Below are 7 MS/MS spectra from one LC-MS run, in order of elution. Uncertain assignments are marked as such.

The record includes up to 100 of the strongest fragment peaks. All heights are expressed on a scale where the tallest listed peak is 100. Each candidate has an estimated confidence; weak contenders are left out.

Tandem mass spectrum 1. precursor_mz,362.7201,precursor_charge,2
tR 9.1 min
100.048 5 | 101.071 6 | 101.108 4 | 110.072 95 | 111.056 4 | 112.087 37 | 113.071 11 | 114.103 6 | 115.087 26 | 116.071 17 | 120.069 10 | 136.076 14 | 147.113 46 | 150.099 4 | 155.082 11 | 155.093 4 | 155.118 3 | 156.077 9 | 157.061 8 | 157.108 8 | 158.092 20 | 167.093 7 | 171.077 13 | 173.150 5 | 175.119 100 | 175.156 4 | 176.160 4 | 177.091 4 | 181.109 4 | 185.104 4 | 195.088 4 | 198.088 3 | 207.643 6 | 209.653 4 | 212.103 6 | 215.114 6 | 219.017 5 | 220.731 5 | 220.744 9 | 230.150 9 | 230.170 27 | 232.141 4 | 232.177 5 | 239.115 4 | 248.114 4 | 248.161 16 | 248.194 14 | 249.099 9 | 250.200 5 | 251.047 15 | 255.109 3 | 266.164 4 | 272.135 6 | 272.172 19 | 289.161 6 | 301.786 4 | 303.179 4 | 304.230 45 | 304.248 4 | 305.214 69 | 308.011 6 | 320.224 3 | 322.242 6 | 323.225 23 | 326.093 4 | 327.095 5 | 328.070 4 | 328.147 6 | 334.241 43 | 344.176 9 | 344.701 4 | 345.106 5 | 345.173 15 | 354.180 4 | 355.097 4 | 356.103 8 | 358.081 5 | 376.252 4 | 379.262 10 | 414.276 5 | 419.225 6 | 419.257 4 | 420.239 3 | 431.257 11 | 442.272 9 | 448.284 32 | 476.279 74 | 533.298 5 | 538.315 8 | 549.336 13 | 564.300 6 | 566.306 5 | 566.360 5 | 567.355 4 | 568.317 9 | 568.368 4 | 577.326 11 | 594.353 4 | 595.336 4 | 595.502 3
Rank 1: no peptide assigned
Neutral mass: 723.426 Da

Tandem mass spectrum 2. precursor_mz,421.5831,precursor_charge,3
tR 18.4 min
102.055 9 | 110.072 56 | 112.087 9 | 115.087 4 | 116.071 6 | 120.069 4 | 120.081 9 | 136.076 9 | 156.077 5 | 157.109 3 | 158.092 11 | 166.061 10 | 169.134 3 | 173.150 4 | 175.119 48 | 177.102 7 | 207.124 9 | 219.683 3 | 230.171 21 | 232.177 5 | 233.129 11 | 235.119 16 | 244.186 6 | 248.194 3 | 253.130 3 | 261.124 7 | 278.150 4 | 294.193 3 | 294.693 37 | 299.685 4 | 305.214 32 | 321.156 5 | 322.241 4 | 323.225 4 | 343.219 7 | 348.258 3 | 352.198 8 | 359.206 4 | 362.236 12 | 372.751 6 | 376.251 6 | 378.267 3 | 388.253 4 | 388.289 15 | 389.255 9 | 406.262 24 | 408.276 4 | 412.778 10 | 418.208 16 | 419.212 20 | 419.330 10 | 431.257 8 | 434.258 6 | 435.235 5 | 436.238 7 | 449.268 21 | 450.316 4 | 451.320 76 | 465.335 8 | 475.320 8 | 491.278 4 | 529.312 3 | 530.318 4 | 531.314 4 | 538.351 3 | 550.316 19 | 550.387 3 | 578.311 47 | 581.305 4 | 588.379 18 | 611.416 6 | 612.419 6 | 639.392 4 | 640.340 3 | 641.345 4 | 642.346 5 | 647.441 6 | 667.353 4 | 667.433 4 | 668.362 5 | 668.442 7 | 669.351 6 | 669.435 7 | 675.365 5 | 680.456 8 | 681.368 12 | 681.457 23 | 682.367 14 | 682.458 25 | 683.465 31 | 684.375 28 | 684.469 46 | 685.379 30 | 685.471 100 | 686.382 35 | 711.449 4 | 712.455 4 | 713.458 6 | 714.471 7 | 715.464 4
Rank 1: unidentified
Neutral mass: 1261.727 Da

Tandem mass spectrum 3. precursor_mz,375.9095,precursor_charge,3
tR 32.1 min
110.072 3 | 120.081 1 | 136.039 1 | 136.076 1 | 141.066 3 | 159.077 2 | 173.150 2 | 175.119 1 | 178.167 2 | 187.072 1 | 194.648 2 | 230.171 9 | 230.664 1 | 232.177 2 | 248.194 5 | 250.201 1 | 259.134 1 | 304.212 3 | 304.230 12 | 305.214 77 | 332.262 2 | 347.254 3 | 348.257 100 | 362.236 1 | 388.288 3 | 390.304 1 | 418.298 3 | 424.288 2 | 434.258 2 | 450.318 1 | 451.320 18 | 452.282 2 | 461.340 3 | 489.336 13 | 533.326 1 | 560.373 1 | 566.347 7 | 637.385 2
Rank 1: none found
Neutral mass: 1124.707 Da

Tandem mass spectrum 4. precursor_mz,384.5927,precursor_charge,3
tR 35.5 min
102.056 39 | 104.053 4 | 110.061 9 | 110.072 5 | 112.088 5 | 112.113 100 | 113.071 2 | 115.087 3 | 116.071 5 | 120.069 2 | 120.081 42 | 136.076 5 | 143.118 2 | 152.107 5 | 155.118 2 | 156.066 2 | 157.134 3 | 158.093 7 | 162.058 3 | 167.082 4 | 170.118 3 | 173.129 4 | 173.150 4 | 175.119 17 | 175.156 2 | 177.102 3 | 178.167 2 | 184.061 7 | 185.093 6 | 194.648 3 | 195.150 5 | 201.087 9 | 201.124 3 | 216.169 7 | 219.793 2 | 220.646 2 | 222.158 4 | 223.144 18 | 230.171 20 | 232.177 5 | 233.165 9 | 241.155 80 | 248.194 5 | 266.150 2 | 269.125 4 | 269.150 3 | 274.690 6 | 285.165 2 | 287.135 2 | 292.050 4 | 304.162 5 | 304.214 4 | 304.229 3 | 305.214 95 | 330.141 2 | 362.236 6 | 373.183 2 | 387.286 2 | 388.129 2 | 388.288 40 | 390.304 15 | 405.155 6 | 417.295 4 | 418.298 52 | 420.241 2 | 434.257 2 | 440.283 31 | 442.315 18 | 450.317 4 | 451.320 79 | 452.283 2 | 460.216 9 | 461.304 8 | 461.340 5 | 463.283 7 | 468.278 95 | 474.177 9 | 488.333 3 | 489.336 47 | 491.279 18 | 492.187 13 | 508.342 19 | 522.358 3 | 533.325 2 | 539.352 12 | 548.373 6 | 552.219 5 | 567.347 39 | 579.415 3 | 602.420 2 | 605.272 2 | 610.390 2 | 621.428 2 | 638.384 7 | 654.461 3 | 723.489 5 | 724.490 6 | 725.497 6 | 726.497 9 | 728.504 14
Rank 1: no peptide assigned
Neutral mass: 1150.756 Da

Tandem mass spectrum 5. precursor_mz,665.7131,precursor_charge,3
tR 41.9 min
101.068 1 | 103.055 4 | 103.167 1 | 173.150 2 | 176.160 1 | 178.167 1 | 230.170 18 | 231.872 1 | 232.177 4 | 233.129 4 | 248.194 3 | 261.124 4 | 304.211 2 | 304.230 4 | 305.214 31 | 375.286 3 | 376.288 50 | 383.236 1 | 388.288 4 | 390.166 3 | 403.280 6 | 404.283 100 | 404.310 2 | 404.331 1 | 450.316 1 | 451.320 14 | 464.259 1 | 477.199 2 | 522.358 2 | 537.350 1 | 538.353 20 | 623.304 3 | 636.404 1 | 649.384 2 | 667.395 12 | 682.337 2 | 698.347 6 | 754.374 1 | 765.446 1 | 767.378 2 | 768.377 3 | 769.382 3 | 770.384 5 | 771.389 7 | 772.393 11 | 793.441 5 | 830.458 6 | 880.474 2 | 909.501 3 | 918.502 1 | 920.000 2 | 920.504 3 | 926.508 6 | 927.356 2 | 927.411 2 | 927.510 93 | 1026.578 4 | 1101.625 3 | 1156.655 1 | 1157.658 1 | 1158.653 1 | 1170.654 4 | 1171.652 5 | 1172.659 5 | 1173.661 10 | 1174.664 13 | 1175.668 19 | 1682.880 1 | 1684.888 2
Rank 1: (tmtpro)-FDDTEEK(tmtpro)AK(tmtpro)
How sure: 40%
Other contenders: anything else - 60%
Neutral mass: 1994.117 Da
Peak labels: y1 +K(tmtpro) = 451.320, y2 +A = 522.358, b3 +(tmtpro)-FDD = 682.337, whole tag = 305.214

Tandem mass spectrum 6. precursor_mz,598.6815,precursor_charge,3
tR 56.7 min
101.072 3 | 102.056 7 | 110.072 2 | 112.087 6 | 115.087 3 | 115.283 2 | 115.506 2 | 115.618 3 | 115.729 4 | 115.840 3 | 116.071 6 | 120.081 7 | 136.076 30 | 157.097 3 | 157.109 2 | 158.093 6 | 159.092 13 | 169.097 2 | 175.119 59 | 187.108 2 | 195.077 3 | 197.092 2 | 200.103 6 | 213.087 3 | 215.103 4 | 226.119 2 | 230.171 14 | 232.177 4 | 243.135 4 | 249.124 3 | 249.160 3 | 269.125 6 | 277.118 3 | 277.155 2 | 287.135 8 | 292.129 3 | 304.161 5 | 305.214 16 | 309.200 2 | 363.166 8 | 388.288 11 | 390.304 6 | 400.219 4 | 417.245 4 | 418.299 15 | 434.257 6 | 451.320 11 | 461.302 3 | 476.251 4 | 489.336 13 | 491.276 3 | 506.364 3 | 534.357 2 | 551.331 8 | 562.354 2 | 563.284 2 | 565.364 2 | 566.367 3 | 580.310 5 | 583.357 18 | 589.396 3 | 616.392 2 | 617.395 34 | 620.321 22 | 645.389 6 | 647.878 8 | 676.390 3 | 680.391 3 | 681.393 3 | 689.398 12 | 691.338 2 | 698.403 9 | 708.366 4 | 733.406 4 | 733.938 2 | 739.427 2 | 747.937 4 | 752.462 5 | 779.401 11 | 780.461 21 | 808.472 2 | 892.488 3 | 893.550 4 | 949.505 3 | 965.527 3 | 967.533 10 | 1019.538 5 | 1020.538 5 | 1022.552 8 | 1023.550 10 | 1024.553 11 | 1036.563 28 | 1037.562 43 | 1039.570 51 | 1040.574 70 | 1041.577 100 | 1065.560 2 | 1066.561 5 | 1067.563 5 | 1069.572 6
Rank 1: unassigned
Neutral mass: 1793.023 Da
Seems to contain ions of: (tmtpro)-LAQYIER [z=2] - y1 = 175.119, y2 = 304.161, y3 = 417.245, b2 = 489.336, y4 = 580.310, b3 = 617.395, y5 = 708.366, y6 = 779.401, b4 = 780.461

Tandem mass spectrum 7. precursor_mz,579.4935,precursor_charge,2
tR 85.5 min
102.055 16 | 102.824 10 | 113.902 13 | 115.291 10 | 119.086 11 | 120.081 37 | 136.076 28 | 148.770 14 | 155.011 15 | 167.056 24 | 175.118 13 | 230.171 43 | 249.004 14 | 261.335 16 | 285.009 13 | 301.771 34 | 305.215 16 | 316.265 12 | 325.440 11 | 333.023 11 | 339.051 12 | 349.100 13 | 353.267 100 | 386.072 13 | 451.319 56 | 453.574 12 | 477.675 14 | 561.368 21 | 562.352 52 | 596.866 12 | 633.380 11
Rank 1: not identified
Neutral mass: 1156.972 Da

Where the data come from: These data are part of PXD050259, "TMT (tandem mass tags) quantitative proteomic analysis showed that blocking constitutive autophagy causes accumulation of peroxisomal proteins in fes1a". organism=Arabidopsis thaliana. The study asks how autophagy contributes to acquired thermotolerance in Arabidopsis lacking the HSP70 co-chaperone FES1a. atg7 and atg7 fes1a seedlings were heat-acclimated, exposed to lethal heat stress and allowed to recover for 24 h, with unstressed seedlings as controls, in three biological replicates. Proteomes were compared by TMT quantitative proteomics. Recorded for this sample: material: seedlings; medium: MS solid medium. Protease used: trypsin. MS instrument: Q Exactive HF | fragmentation: HCD.